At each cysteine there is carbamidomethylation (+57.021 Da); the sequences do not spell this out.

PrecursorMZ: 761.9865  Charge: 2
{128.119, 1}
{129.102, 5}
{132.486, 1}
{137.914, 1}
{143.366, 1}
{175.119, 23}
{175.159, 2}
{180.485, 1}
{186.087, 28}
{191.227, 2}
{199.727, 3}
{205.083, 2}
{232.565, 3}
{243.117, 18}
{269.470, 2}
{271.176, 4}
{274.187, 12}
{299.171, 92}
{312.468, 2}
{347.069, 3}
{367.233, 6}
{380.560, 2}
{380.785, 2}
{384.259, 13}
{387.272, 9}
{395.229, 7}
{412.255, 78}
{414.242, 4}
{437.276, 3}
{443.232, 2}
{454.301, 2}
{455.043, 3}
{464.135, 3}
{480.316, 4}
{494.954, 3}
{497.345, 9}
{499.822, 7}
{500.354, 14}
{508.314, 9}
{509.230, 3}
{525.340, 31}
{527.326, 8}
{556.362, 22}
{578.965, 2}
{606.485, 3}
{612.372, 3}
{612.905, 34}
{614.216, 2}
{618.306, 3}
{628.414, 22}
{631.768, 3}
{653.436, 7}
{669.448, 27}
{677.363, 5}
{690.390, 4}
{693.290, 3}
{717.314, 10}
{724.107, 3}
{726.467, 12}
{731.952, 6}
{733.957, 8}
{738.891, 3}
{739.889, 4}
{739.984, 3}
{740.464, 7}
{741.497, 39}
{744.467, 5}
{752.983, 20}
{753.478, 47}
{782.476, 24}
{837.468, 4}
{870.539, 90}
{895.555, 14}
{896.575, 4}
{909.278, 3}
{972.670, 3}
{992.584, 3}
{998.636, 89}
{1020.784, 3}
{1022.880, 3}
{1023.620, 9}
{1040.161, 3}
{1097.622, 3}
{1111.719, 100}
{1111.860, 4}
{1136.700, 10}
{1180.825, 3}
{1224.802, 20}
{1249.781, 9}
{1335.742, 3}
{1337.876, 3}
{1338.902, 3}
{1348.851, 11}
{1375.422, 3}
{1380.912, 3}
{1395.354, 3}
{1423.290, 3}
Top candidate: ANLILKELQLLVR
Confidence in the match: 99%
Mods: none; Precursor mass error: -1.4 ppm; Cleavages seen: 12 of 12; Precursor neutral mass: 1521.958 Da; Stretches of unproven order: none
Peak identities: 1111.719 (y9), 299.171 (b3), 870.539 (y7), 998.636 (y8), 412.255 (b4), 753.478 (precursor-NH3(2+)), 741.497 (y6), 612.905 (y10(2+)), 525.340 (b5), 186.087 (b2), 669.448 (y11(2+)), 782.476 (b7), 175.119 (y1), 556.362 (y9(2+)), 628.414 (y5), 1224.802 (y10), 752.983 (precursor-H2O(2+)), 895.555 (b8), 500.354 (y4), 384.259 (a4), 274.187 (y2), 726.467 (y12(2+)), 1348.851 (b12), 1136.700 (b10), 1023.620 (b9), 387.272 (y3), 497.345 (a5), 508.314 (b5-NH3), 1249.781 (b11), 499.822 (y8(2+)), 653.436 (b6), 395.229 (b4-NH3), 271.176 (a3), 1337.876 (y11), 454.301 (NLIL internal)

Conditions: Sample conditions: run type: standard. Fragmented using HCD. Material: synthetic peptides.